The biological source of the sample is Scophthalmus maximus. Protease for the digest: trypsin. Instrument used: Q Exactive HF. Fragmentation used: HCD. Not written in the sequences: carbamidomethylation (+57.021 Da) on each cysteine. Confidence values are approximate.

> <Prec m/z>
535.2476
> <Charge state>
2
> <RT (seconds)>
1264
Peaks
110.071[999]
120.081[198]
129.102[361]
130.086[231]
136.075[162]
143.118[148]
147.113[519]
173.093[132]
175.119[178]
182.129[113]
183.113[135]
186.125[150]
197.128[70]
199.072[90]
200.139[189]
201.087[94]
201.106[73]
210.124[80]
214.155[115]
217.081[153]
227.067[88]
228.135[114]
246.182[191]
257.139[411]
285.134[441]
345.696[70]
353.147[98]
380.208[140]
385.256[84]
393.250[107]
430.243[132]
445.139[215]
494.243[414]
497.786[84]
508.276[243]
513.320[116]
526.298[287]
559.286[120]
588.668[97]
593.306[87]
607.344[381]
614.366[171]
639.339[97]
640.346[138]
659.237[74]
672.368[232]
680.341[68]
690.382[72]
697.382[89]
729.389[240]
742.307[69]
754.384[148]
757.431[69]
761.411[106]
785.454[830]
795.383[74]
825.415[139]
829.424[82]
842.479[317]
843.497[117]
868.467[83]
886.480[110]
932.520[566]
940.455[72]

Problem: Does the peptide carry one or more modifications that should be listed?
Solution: Yes. Reportable: oxidation on M4.

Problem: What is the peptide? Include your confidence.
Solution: EDAM(ox)VDFVK (prob. 99%)

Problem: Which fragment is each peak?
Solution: 147.113 [y1], 246.182 [y2], 393.250 [y3], 508.276 [y4], 607.344 [y5], 754.384 [y6], 825.415 [y7], 129.102 [y1-H2O], 130.086 [y1-NH3], 690.382 [y6-CH4SO], 227.067 [b2-H2O], 445.139 [b4-H2O], 659.237 [b6-H2O], 217.081 [a2], 120.081 [immonium F]
Probable second peptide in the scan: HFLIETGPR, 2+, precursor 535.29. Ions: 175.119 [y1], 285.134 [b2], 430.243 [y4], 559.286 [y5], 640.346 [b5], 672.368 [y6], 785.454 [y7], 932.520 [y8]